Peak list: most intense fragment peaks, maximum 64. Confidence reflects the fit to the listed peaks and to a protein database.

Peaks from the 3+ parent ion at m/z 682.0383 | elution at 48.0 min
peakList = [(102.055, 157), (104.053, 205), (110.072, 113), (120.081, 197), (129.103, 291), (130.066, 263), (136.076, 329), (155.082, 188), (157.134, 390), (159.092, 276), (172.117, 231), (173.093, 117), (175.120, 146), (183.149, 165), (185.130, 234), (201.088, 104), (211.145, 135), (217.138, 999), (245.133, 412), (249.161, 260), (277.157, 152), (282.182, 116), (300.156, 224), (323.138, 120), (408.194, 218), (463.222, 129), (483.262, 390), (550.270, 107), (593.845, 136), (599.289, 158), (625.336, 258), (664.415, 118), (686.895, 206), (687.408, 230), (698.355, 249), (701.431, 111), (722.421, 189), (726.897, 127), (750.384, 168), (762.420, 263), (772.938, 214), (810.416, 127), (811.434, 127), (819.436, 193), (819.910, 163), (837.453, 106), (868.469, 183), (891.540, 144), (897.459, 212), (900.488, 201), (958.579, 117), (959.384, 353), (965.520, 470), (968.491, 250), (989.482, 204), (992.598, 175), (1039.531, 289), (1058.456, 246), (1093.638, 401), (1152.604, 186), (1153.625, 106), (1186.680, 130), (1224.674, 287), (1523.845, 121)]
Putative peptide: MIYIADLMTTNLFTLKR
Certainty: very strong
PTMs: none | Chemical formula: C93H154N22O25S2 | Matched intensity: 34% | Cleavages seen: 10 of 16 | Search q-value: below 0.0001 | Observed mass: 2043.093 Da
Peak assignments: imm M = 104.053; imm F = 120.081; imm Y = 136.076; y1 = 175.120; a2 = 217.138; b2 = 245.133; internal-IAD = 300.156; b3 = 408.194; internal-YIAD = 463.222; y5 = 664.415; y12++ = 726.897; y13++ = 762.420; y7 = 891.540; y15++ = 900.488; y8 = 992.598; y9 = 1093.638; y10 = 1224.674; y13 = 1523.845

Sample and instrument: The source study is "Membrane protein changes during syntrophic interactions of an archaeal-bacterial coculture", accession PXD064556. Organisms in this study: Nitratidesulfovibrio vulgaris str. Hildenborough and Methanococcus maripaludis S2. The sample: material: whole cells; medium: CCMA medium, anaerobic, 37 °C; time: stationary phase. Proteins were digested with trypsin. Peptides were fragmented with HCD and the spectra were recorded on Orbitrap Exploris 480.